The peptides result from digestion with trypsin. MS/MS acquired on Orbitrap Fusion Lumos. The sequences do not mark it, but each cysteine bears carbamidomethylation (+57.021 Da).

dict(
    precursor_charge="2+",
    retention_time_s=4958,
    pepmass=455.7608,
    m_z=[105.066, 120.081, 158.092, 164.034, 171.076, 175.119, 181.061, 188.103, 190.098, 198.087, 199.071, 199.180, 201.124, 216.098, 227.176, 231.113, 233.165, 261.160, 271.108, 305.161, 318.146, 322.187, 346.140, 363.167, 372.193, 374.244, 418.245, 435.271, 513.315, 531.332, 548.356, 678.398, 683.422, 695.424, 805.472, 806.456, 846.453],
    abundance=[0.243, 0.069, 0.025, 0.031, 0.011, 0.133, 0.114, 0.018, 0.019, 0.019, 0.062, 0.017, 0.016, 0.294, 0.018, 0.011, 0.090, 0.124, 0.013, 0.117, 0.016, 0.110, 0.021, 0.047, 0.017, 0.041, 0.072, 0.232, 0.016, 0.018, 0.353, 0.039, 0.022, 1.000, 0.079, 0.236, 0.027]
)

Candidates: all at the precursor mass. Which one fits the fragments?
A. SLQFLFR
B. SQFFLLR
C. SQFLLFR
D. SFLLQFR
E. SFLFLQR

C.

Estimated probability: 0.99
Assignments: 175.12 is y1; 322.19 is y2; 435.27 is y3; 548.36 is y4; 695.42 is y5; 216.10 is b2; 363.17 is b3; 158.09 is y1-NH3; 305.16 is y2-NH3; 418.25 is y3-NH3; 531.33 is y4-NH3; 678.40 is y5-NH3; 806.46 is y6-NH3; 198.09 is b2-H2O; 199.07 is b2-NH3; 346.14 is b3-NH3; 188.10 is a2; 199.18 is int. LL-CO; 227.18 is int. LL; 233.17 is int. FL-CO; 261.16 is int. FL; 374.24 is int. FLL; 120.08 is Imm-F